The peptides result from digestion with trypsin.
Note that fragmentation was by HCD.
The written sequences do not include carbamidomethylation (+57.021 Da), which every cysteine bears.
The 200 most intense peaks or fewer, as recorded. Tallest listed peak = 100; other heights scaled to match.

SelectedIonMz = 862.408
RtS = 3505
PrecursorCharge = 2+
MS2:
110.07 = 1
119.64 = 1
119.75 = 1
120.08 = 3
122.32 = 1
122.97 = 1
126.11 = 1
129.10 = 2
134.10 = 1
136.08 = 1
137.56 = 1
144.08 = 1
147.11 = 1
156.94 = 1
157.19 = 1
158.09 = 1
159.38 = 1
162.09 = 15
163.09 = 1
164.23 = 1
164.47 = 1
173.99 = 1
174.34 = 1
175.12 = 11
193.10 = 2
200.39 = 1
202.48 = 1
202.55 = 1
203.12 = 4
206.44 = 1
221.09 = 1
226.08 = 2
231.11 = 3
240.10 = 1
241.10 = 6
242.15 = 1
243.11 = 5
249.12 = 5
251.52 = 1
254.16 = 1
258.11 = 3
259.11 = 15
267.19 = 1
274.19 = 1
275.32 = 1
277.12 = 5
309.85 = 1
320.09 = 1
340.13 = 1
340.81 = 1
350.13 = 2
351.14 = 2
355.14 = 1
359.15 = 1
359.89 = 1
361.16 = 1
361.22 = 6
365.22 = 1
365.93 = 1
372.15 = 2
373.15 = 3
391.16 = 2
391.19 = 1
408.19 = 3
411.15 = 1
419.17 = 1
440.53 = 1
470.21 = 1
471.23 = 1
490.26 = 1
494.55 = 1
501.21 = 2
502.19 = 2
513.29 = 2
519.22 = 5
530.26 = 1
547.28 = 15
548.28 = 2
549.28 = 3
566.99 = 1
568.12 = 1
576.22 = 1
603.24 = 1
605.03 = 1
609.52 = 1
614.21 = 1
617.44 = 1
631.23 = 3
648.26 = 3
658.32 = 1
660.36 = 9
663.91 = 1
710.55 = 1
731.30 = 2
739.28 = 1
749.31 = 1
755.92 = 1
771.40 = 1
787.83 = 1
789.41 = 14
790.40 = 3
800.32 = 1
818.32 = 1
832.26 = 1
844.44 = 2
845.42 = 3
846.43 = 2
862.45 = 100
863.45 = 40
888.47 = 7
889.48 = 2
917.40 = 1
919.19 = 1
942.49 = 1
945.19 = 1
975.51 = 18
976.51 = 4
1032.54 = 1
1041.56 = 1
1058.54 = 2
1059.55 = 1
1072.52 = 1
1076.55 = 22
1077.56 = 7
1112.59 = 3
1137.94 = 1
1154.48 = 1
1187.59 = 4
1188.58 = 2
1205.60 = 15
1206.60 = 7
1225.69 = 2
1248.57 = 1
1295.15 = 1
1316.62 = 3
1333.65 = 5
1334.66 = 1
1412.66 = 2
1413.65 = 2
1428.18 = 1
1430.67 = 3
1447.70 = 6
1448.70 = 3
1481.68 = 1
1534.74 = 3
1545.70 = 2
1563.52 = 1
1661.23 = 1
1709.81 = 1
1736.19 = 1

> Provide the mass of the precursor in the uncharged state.
1722.801 Da, the result of (m/z minus 1.00728) times 2.

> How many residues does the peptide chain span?
Residues: 15.

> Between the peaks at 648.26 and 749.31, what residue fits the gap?
The observed gap, 101.05, agrees with the residue mass of threonine (T), 101.05.

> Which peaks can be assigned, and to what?
120.08: imm(F)
158.09: y1-NH3
162.09: a1
163.09: a1 M+1
175.12: y1
240.10: int. QE-H2O
243.11: int. NQ
249.12: a2
258.11: int. QE
259.11: b2-H2O
274.19: y2
277.12: b2
359.15: int. QET
361.22: y3
372.15: int. NQE
373.15: b3-H2O
391.16: b3
490.26: y4
501.21: b4-H2O
502.19: b4-NH3
519.22: b4
530.26: y5-NH3
547.28: y5
548.28: y5 M+1
631.23: b5-NH3
648.26: b5
658.32: y12-H2O 2+
660.36: y6
731.30: b6-H2O
749.31: b6
771.40: y7-H2O
789.41: y7
790.40: y7 M+1
818.32: b7-H2O
888.47: y8
889.48: y8 M+1
917.40: b8-H2O
975.51: y9
976.51: y9 M+1
1058.54: y10-H2O
1059.55: y10-H2O M+1
1076.55: y10
1077.56: y10 M+1
1187.59: y11-H2O
1205.60: y11
1206.60: y11 M+1
1316.62: y12-NH3
1333.65: y12
1334.66: y12 M+1
1430.67: y13-NH3
1447.70: y13
1448.70: y13 M+1
1534.74: y14

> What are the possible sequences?
[Acetyl]-FSNQETSVEIGESVR
Estimated probability: 99%

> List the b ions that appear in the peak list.
b2, b3, b4, b5 and b6.

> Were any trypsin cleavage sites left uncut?
No site was missed.

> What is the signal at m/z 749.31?
m/z 749.31 is assigned as b6, that is, the first 6 residues (FSNQET), charge 1+.

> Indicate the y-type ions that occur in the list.
y1, y2, y3, y4, y5, y6, y7, y8, y9, y10, y11, y12, y13 and y14.